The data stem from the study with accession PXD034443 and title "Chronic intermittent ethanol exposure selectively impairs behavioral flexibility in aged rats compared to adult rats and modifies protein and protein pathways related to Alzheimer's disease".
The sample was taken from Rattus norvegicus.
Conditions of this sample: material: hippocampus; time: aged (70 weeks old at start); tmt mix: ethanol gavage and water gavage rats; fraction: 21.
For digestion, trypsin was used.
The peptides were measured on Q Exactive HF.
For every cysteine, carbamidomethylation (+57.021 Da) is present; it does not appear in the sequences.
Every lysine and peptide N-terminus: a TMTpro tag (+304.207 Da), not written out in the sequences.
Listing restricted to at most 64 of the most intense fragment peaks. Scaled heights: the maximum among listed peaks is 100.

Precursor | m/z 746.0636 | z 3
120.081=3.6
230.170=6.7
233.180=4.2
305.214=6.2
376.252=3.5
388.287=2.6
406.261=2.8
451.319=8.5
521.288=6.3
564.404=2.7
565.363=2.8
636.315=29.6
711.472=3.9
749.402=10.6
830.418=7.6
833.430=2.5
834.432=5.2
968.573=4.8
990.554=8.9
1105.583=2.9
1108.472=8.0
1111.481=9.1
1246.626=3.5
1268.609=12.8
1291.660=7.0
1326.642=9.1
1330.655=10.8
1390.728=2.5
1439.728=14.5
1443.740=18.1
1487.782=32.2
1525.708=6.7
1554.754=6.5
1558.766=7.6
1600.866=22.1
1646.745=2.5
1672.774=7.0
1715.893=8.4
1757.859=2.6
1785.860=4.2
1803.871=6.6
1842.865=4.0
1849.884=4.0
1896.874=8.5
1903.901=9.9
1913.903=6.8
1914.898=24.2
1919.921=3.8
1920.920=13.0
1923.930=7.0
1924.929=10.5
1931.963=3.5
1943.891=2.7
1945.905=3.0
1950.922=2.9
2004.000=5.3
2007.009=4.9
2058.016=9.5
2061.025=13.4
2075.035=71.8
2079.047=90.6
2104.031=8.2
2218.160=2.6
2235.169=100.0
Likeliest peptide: TDDIPVWDQEFLK + a sodium ion in place of a proton (+21.982 Da) (site open)
Estimated confidence: 90%
Competing matches: none in contention
Peak labels:
120.081=3.6 <imm F>
230.170=6.7 <unassigned>
233.180=4.2 <unassigned>
305.214=6.2 <whole tag>
376.252=3.5 <unassigned>
388.287=2.6 <unassigned>
406.261=2.8 <b1>
451.319=8.5 <y1>
521.288=6.3 <b2>
564.404=2.7 <y2>
565.363=2.8 <unassigned>
636.315=29.6 <b3>
711.472=3.9 <y3>
749.402=10.6 <b4>
830.418=7.6 <unassigned>
833.430=2.5 <unassigned>
834.432=5.2 <unassigned>
968.573=4.8 <y5>
990.554=8.9 <unassigned>
1105.583=2.9 <y6>
1108.472=8.0 <unassigned>
1111.481=9.1 <unassigned>
1246.626=3.5 <unassigned>
1268.609=12.8 <b8>
1291.660=7.0 <y7>
1326.642=9.1 <unassigned>
1330.655=10.8 <unassigned>
1390.728=2.5 <y8>
1439.728=14.5 <unassigned>
1443.740=18.1 <unassigned>
1487.782=32.2 <y9>
1525.708=6.7 <b10>
1554.754=6.5 <unassigned>
1558.766=7.6 <unassigned>
1600.866=22.1 <y10>
1646.745=2.5 <unassigned>
1672.774=7.0 <b11>
1715.893=8.4 <y11>
1757.859=2.6 <a12>
1785.860=4.2 <b12>
1803.871=6.6 <unassigned>
1842.865=4.0 <unassigned>
1849.884=4.0 <unassigned>
1896.874=8.5 <unassigned>
1903.901=9.9 <unassigned>
1913.903=6.8 <unassigned>
1914.898=24.2 <unassigned>
1919.921=3.8 <unassigned>
1920.920=13.0 <unassigned>
1923.930=7.0 <unassigned>
1924.929=10.5 <unassigned>
1931.963=3.5 <unassigned>
1943.891=2.7 <unassigned>
1945.905=3.0 <unassigned>
1950.922=2.9 <unassigned>
2004.000=5.3 <unassigned>
2007.009=4.9 <unassigned>
2058.016=9.5 <unassigned>
2061.025=13.4 <unassigned>
2075.035=71.8 <unassigned>
2079.047=90.6 <unassigned>
2104.031=8.2 <unassigned>
2218.160=2.6 <unassigned>
2235.169=100.0 <unassigned>